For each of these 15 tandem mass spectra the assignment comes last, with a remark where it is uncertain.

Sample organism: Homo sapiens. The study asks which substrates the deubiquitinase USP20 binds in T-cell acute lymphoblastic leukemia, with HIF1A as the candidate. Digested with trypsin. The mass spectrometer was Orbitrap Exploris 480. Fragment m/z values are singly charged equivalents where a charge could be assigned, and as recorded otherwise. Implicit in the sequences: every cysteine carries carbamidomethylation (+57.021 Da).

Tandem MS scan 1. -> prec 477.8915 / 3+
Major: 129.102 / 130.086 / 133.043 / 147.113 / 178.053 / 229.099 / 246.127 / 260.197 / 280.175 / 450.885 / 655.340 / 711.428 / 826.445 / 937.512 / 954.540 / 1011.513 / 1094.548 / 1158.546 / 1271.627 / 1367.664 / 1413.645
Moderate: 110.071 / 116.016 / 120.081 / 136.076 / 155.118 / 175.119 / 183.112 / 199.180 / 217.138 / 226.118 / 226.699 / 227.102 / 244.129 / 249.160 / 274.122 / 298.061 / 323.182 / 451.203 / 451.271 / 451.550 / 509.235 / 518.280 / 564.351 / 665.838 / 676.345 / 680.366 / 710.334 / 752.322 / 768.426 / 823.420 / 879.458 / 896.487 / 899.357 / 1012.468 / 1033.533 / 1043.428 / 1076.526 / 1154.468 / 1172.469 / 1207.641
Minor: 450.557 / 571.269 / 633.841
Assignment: CLM[Oxidation]DQLHEELK
How sure: 99%
Precursor error: -0.5 ppm
Cleavages seen: 10 of 10
Stretches of unproven order: none
Marked peaks:
| m/z | ion |
|---|---|
| 110.071 | imm(H) |
| 129.102 | y(1)-H2O |
| 130.086 | y(1)-NH3 |
| 133.043 | a(1) |
| 147.113 | y(1) |
| 246.127 | a(2) |
| 260.197 | y(2) |
| 274.122 | b(2) |
| 509.235 | internal LHEE |
| 518.280 | y(4) |
| 571.269 | y(9)-NH3^2 |
| 655.340 | y(5) |
| 768.426 | y(6) |
| 879.458 | y(7)-NH3 |
| 896.487 | y(7) |
| 1011.513 | y(8) |
| 1043.428 | b(8) |
| 1094.548 | y(9)-CH4SO |
| 1154.468 | b(9)-H2O |
| 1158.546 | y(9) |
| 1172.469 | b(9) |
| 1271.627 | y(10) |

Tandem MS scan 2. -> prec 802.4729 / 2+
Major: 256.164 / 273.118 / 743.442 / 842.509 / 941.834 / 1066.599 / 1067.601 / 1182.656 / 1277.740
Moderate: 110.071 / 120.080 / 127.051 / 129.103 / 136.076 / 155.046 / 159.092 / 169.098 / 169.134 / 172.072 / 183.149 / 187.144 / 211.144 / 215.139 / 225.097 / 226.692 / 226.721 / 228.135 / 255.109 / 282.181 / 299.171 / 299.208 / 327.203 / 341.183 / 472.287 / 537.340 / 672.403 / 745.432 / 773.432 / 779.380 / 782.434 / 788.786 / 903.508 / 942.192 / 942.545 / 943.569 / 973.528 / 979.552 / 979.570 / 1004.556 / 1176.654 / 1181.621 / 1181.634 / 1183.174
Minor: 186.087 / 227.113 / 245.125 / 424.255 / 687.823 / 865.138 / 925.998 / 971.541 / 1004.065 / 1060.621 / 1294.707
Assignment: VGVAPLPAIRPQLCL
How sure: 90%
Precursor error: +2.0 ppm
Cleavages seen: 4 of 14
Stretches of unproven order: V1-V3, P7-L15
Marked peaks:
| m/z | ion |
|---|---|
| 129.103 | a(2) |
| 228.135 | internal GVA |
| 256.164 | b(3) |
| 282.181 | internal APL |
| 299.208 | a(4) |
| 327.203 | b(4) |
| 424.255 | b(5) |
| 537.340 | b(6) |
| 1067.601 | y(9) |
| 1277.740 | y(11) |

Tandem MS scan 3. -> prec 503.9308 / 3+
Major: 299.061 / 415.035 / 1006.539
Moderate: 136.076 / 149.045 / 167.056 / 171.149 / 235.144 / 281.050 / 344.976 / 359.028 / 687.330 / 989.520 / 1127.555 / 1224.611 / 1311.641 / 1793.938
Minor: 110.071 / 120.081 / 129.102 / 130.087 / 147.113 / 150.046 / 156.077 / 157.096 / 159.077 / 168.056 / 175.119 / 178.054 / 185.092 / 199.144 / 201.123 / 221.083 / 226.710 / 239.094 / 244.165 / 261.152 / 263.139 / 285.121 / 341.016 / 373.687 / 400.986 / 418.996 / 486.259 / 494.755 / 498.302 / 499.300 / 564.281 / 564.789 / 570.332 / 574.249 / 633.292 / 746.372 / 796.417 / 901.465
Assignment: VVSPPEPEKEEAAK
How sure: 90%
Precursor error: -1.1 ppm
Cleavages seen: 5 of 13
Stretches of unproven order: P5-E6, P7-A13
Marked peaks:
| m/z | ion |
|---|---|
| 129.102 | y(1)-H2O |
| 130.087 | y(1)-NH3 |
| 147.113 | y(1) |
| 171.149 | a(2) |
| 199.144 | b(2) |
| 201.123 | y(2)-NH3 |
| 564.281 | y(10)^2 |
| 901.465 | y(8) |
| 1127.555 | y(10) |
| 1224.611 | y(11) |
| 1311.641 | y(12) |

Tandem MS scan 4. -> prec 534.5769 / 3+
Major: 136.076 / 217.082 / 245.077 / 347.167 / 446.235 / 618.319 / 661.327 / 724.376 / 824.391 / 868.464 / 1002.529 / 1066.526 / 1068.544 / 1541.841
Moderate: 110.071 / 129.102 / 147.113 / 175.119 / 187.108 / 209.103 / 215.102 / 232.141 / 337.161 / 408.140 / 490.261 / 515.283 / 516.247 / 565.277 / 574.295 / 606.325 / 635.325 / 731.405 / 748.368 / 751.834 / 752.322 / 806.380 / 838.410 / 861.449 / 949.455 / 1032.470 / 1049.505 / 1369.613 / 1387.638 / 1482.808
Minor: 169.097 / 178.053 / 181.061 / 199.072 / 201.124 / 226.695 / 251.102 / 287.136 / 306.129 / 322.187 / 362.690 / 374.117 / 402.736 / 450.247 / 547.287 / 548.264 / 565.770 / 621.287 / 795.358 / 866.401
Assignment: VDEEYQNPHTVDR
How sure: 99%
Precursor error: -1.8 ppm
Cleavages seen: 7 of 12
Stretches of unproven order: Y5-Q6, P8-H9, T10-D12
Marked peaks:
| m/z | ion |
|---|---|
| 110.071 | imm(H) |
| 136.076 | imm(Y) |
| 175.119 | y(1) |
| 187.108 | a(2) |
| 215.102 | b(2) |
| 362.690 | y(6)^2 |
| 490.261 | y(4) |
| 565.277 | y(9)^2 |
| 621.287 | y(10)-NH3^2 |
| 724.376 | y(6) |
| 751.834 | y(12)^2 |
| 838.410 | y(7) |
| 949.455 | y(8)-NH3 |
| 1369.613 | y(11)-H2O |
| 1387.638 | y(11) |

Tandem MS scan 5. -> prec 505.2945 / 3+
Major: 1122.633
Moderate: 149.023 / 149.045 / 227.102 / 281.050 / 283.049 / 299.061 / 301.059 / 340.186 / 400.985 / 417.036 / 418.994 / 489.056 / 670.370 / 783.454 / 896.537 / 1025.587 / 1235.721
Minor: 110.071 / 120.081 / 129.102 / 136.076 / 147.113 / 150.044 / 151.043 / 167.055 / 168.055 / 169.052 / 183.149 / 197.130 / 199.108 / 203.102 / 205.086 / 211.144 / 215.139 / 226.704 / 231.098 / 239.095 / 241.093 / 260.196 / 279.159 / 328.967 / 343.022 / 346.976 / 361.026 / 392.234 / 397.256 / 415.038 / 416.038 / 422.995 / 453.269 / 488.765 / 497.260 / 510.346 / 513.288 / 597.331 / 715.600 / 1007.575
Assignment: RPPRYLLSARER
How sure: 90%
Precursor error: -1.4 ppm
Cleavages seen: 3 of 11
Stretches of unproven order: R1-Y5, S8-R12
Marked peaks:
| m/z | ion |
|---|---|
| 136.076 | imm(Y) |
| 392.234 | b(6)^2 |
| 513.288 | y(4)-H2O |
| 670.370 | b(5) |
| 783.454 | b(6) |
| 896.537 | b(7) |

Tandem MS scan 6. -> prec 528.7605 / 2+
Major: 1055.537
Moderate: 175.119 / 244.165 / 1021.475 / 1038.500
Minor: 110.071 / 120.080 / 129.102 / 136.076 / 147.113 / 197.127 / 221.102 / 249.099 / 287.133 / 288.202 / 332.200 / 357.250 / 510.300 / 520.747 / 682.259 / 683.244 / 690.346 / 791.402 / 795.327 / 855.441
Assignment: QHTSMDLPK
How sure: 90%
Precursor error: -0.5 ppm
Cleavages seen: 5 of 8
Stretches of unproven order: Q1-H2, S4-D6
Marked peaks:
| m/z | ion |
|---|---|
| 110.071 | imm(H) |
| 129.102 | y(1)-H2O |
| 147.113 | y(1) |
| 244.165 | y(2) |
| 249.099 | b(2)-NH3 |
| 357.250 | y(3) |
| 682.259 | b(6)-H2O |
| 683.244 | b(6)-NH3 |
| 690.346 | y(6) |
| 791.402 | y(7) |

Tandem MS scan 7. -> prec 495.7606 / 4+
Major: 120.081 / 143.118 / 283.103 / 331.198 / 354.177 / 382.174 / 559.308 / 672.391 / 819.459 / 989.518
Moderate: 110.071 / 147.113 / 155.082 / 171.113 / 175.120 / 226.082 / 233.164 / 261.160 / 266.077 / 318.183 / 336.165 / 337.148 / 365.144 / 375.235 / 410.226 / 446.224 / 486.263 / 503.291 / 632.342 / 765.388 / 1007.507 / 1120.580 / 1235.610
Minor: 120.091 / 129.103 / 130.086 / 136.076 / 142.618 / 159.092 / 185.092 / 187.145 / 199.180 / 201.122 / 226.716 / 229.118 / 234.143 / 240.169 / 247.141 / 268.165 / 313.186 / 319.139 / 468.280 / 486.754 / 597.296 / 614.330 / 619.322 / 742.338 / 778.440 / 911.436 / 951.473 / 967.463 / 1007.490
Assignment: KVEHPVEMGLDLEQSLR
How sure: 90%
Precursor error: -0.7 ppm
Cleavages seen: 8 of 16
Stretches of unproven order: K1-E7, M8-G9, S15-L16
Marked peaks:
| m/z | ion |
|---|---|
| 110.071 | imm(H) |
| 175.120 | y(1) |
| 375.235 | y(3) |
| 410.226 | b(7)^2 |
| 486.263 | y(4)-NH3 |
| 503.291 | y(4) |
| 614.330 | y(5)-H2O |
| 632.342 | y(5) |
| 672.391 | b(6)-H2O |
| 1007.490 | b(9) |
| 1120.580 | b(10) |
| 1235.610 | b(11) |

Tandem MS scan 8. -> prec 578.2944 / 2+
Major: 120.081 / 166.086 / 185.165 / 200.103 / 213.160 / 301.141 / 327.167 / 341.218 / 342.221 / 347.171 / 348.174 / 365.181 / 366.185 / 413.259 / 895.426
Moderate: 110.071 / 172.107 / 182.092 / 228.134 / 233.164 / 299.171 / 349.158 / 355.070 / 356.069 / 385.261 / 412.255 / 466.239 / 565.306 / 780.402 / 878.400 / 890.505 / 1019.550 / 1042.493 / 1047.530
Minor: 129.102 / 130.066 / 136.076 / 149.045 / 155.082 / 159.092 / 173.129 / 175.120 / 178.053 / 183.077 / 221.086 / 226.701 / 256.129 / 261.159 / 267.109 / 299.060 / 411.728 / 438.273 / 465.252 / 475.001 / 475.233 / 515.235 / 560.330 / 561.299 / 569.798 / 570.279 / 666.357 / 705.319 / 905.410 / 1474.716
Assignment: LFDNTVGAYR
How sure: 90%
Precursor error: +1.9 ppm
Cleavages seen: 7 of 9
Stretches of unproven order: G7-Y9
Marked peaks:
| m/z | ion |
|---|---|
| 120.081 | imm(F) |
| 136.076 | imm(Y) |
| 175.120 | y(1) |
| 233.164 | a(2) |
| 261.159 | b(2) |
| 466.239 | y(4) |
| 565.306 | y(5) |
| 666.357 | y(6) |
| 780.402 | y(7) |
| 878.400 | y(8)-NH3 |
| 895.426 | y(8) |
| 1042.493 | y(9) |

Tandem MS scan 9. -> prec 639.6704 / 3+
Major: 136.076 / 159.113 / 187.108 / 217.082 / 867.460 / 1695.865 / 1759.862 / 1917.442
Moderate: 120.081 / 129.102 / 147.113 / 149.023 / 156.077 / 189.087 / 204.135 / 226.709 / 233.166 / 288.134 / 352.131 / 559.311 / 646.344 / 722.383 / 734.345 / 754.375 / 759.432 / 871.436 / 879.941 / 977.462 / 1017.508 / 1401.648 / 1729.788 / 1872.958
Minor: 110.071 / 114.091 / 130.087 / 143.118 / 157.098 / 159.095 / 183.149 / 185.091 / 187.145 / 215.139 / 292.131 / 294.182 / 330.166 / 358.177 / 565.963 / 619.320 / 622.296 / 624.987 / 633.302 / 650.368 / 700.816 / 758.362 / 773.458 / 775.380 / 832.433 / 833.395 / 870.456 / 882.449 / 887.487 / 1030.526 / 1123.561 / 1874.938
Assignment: GGDKPALDLYQLSPSEVK
How sure: 90%
Precursor error: +0.1 ppm
Cleavages seen: 8 of 17
Stretches of unproven order: G1-K4, P5-D8, P14-V17
Marked peaks:
| m/z | ion |
|---|---|
| 129.102 | y(1)-H2O |
| 130.087 | y(1)-NH3 |
| 136.076 | imm(Y) |
| 147.113 | y(1) |
| 358.177 | b(4) |
| 559.311 | y(5) |
| 646.344 | y(6) |
| 754.375 | b(8) |
| 759.432 | y(7) |
| 867.460 | b(9) |
| 870.456 | y(8)-NH3 |
| 887.487 | y(8) |
| 1030.526 | b(10) |

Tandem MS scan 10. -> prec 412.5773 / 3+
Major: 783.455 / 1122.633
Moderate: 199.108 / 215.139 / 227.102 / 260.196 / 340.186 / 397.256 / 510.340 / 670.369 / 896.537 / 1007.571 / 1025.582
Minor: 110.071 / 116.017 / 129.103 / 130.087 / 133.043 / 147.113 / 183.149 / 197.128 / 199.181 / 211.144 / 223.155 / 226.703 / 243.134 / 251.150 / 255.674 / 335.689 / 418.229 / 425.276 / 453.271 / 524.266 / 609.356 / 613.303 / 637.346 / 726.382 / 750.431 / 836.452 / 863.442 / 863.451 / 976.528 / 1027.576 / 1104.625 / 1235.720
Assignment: LPEILCIHLK
How sure: 99%
Precursor error: -0.6 ppm
Cleavages seen: 9 of 9
Stretches of unproven order: none
Marked peaks:
| m/z | ion |
|---|---|
| 110.071 | imm(H) |
| 129.103 | y(1)-H2O |
| 130.087 | y(1)-NH3 |
| 133.043 | imm(C(cam)) |
| 147.113 | y(1) |
| 183.149 | a(2) |
| 199.108 | internal PE-CO |
| 211.144 | b(2) |
| 215.139 | internal EI-CO |
| 223.155 | internal IH-CO |
| 227.102 | internal PE |
| 243.134 | internal EI |
| 251.150 | internal IH |
| 255.674 | y(4)^2 |
| 260.196 | y(2) |
| 335.689 | y(5)^2 |
| 340.186 | b(3) |
| 397.256 | y(3) |
| 425.276 | a(4) |
| 453.271 | b(4) |
| 510.340 | y(4) |
| 524.266 | internal LCIH |
| 613.303 | internal PEILC |
| 670.369 | y(5) |
| 726.382 | b(6) |
| 783.455 | y(6) |
| 896.537 | y(7) |
| 976.528 | b(8) |
| 1007.571 | y(8)-H2O |
| 1025.582 | y(8) |
| 1104.625 | y(9)-H2O |
| 1122.633 | y(9) |
| 1235.720 | parent |

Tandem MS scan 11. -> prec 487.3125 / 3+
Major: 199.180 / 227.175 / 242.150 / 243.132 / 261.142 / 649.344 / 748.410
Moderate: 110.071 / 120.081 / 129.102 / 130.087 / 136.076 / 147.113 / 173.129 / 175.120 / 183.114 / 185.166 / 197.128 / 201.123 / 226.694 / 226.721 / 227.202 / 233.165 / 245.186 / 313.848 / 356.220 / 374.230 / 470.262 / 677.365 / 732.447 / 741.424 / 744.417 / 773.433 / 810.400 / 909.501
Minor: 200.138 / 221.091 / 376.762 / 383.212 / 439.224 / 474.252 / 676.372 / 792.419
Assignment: [Acetyl]-SLLNPVLLPPKVK
How sure: 90%
Precursor error: -1.2 ppm
Cleavages seen: 4 of 12
Stretches of unproven order: S1-L2, P5-V12
Marked peaks:
| m/z | ion |
|---|---|
| 129.102 | y(1)-H2O |
| 130.087 | y(1)-NH3 |
| 147.113 | y(1) |
| 243.132 | b(2) |
| 356.220 | b(3) |
| 470.262 | b(4) |
| 649.344 | b(6)-NH3 |

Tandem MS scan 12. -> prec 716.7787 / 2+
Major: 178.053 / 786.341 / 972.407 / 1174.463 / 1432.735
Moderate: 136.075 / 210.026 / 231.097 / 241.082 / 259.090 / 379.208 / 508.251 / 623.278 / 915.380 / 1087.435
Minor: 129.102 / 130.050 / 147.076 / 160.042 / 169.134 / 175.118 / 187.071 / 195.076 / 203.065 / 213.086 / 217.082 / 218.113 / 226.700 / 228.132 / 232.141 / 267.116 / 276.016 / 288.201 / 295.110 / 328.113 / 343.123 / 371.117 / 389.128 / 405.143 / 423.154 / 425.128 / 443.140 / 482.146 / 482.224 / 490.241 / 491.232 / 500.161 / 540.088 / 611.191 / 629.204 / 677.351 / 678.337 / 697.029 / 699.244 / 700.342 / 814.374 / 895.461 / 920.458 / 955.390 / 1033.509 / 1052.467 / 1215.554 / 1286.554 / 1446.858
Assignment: EESDGEYDEFGR
How sure: 99%
Precursor error: +0.1 ppm
Cleavages seen: 10 of 11
Stretches of unproven order: none
Marked peaks:
| m/z | ion |
|---|---|
| 136.075 | imm(Y) |
| 175.118 | y(1) |
| 187.071 | internal GE |
| 203.065 | internal SD |
| 217.082 | internal ES |
| 231.097 | a(2) |
| 232.141 | y(2) |
| 241.082 | b(2)-H2O |
| 259.090 | b(2) |
| 328.113 | b(3)-H2O |
| 379.208 | y(3) |
| 389.128 | internal ESDG |
| 443.140 | b(4)-H2O |
| 490.241 | y(4)-H2O |
| 491.232 | y(4)-NH3 |
| 500.161 | b(5)-H2O |
| 508.251 | y(4) |
| 623.278 | y(5) |
| 629.204 | b(6)-H2O |
| 786.341 | y(6) |
| 915.380 | y(7) |
| 955.390 | y(8)-NH3 |
| 972.407 | y(8) |
| 1087.435 | y(9) |
| 1174.463 | y(10) |

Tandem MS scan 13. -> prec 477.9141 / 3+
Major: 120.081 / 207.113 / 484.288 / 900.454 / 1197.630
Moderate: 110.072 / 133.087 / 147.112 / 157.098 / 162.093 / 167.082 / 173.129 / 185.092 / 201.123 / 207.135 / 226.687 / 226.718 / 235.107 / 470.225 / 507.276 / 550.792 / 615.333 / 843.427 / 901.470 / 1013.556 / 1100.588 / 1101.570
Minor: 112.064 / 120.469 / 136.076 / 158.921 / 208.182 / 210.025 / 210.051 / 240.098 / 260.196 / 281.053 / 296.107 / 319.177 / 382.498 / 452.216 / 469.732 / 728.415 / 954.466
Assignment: SFPSLGDLMSHLK
How sure: 99%
Precursor error: -1.6 ppm
Cleavages seen: 10 of 12
Stretches of unproven order: S1-F2, S10-H11
Marked peaks:
| m/z | ion |
|---|---|
| 110.072 | imm(H) |
| 120.081 | imm(F) |
| 147.112 | y(1) |
| 157.098 | internal PS-CO |
| 167.082 | internal PS-H2O |
| 173.129 | internal SL-CO |
| 185.092 | internal PS |
| 201.123 | internal SL |
| 207.113 | a(2) |
| 235.107 | b(2) |
| 260.196 | y(2) |
| 470.225 | internal PSLGD |
| 484.288 | y(4) |
| 507.276 | y(9)^2 |
| 550.792 | y(10)^2 |
| 615.333 | y(5) |
| 728.415 | y(6) |
| 843.427 | y(7) |
| 900.454 | y(8) |
| 1013.556 | y(9) |
| 1100.588 | y(10) |
| 1197.630 | y(11) |

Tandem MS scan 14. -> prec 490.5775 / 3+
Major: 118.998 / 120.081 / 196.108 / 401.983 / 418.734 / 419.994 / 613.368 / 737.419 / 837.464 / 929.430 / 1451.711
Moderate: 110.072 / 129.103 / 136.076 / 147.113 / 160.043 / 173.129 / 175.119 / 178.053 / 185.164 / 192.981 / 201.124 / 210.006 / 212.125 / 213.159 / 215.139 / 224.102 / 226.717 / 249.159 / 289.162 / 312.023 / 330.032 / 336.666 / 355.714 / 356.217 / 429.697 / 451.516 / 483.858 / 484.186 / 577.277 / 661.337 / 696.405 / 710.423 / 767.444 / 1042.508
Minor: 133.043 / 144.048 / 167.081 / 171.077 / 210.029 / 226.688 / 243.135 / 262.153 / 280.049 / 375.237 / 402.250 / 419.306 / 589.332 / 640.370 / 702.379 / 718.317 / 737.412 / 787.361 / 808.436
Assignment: QGLELAADCHLSR
How sure: 90%
Precursor error: +1.0 ppm
Cleavages seen: 8 of 12
Stretches of unproven order: Q1-E4, C9-H10
Marked peaks:
| m/z | ion |
|---|---|
| 110.072 | imm(H) |
| 133.043 | imm(C(cam)) |
| 175.119 | y(1) |
| 262.153 | y(2) |
| 336.666 | y(5)^2 |
| 375.237 | y(3) |
| 429.697 | y(7)^2 |
| 577.277 | y(10)-H2O^2 |
| 787.361 | y(6) |
| 929.430 | y(8) |
| 1042.508 | y(9) |

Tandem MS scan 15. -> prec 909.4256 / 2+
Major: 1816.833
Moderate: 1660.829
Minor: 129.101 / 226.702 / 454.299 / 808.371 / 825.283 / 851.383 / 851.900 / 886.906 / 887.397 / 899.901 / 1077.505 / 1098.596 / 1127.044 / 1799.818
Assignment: GCQCDVSVEDLTPPLK
How sure: 60%
Marked peaks:
| m/z | ion |
|---|---|
| 129.101 | y(1)-H2O |
| 454.299 | y(4) |
| 1098.596 | y(10) |